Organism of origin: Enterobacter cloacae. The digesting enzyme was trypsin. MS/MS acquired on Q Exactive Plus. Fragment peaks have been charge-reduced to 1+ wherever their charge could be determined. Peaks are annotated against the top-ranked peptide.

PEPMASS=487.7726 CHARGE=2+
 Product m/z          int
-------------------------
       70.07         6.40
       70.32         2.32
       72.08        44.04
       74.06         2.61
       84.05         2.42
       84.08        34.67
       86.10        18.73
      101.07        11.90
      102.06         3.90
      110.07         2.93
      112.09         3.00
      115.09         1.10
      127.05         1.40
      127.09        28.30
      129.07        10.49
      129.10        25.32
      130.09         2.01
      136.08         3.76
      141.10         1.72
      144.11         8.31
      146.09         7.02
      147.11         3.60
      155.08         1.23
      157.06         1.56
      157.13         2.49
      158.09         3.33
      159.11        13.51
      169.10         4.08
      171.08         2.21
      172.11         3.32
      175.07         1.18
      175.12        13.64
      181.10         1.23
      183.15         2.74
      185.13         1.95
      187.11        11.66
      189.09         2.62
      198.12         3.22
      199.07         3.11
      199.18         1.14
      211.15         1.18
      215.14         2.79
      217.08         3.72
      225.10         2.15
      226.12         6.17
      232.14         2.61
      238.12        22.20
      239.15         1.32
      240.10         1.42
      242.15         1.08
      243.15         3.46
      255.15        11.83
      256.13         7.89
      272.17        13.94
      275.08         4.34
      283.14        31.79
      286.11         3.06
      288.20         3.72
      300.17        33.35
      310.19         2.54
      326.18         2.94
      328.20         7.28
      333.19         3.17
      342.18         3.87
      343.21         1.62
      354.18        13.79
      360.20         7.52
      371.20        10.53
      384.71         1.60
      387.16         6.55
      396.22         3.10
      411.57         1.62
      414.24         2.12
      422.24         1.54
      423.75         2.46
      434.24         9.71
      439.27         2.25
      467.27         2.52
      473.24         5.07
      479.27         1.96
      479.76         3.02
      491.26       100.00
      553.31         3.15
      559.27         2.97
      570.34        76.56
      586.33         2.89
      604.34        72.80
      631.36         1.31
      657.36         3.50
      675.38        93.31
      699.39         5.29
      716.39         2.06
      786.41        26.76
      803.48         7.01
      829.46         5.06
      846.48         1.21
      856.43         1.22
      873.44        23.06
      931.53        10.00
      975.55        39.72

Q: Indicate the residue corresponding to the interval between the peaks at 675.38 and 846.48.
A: The separation is 171.10, consistent with lysine (K) with carbamylation at residue mass 171.10.

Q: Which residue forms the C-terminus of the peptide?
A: R (arginine).

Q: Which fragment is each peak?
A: 175.12 y(1); 232.14 y(2); 333.19 y(3); 434.24 y(4); 491.26 y(5); 604.34 y(6); 675.38 y(7); 846.48 y(8); 129.07 b(2); 300.17 b(3); 371.20 b(4); 158.09 y(1)-NH3; 586.33 y(6)-H2O; 657.36 y(7)-H2O; 829.46 y(8)-NH3; 283.14 b(3)-NH3; 354.18 b(4)-NH3; 467.27 b(5)-NH3; 101.07 a(2); 272.17 a(3); 343.21 a(4); 157.13 internal AI-CO; 185.13 internal AI; 242.15 internal AIG; 243.15 internal AK[Carbamyl]; 74.06 Imm-T; 86.10 Imm-L/I; 112.09 Imm-R-NH3

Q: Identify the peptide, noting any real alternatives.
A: GAK[Carbamyl]AIGTTGR
Assignment confidence: 90%

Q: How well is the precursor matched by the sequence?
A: The calculated m/z equals 487.7725; accordingly, the error equals +0.2 ppm.

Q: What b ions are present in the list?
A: b2, b3 and b4.

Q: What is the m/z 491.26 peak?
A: The peak at m/z 491.26 is y(5): the last 5 residues (GTTGR), charge 1+.